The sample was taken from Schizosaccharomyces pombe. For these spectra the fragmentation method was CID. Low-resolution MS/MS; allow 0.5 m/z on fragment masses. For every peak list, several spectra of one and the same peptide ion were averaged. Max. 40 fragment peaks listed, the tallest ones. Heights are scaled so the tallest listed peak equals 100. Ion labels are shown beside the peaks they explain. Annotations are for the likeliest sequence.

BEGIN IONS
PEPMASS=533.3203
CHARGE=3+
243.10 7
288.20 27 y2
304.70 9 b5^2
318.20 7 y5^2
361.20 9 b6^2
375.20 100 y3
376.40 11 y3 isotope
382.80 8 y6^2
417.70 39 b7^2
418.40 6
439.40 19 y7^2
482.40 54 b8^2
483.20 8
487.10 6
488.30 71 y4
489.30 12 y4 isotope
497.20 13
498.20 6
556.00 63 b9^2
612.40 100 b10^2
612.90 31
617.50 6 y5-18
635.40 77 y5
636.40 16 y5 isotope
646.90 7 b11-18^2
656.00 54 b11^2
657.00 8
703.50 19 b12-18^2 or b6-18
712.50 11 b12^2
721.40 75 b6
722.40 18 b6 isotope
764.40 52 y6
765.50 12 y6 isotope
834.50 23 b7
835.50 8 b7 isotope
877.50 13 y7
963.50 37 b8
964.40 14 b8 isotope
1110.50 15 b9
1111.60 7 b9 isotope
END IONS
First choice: HLIFPLLEFLSLR
Chance of being right: 99%
Elemental formula: C79H124N18O17; Calculated mass: 1596.9392 Da; Protein match: Eukaryotic translation initiation factor 3 subunit E (int6, O94513); Location: 28-40; Species: Schizosaccharomyces pombe; Order taken from the database: H1-P5